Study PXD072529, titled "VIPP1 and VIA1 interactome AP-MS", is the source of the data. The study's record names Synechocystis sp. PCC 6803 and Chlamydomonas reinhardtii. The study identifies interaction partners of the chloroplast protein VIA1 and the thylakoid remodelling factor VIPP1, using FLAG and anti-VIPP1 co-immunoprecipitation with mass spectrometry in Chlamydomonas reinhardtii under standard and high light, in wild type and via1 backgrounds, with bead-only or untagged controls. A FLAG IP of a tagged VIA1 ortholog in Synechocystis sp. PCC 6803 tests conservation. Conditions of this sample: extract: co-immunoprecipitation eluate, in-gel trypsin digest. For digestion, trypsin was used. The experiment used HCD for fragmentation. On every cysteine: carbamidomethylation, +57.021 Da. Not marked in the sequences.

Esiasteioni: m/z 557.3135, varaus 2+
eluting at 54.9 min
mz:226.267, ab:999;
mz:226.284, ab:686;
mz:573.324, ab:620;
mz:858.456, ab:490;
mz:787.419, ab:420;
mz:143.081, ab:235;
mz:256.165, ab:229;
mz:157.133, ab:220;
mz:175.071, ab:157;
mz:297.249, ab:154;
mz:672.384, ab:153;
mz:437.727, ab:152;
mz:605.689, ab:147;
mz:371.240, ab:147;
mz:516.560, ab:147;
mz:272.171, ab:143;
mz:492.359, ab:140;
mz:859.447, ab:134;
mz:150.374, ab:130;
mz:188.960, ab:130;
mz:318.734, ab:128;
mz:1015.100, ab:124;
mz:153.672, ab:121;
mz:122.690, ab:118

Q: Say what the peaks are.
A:
573.32 → y5
787.42 → y7 +DV
858.46 → y8 +A
143.08 → b2 +AA
256.17 → b3 +L

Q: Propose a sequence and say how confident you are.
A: AALADVPTEVK (prob. 99%)

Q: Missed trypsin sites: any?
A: Missed sites: 0.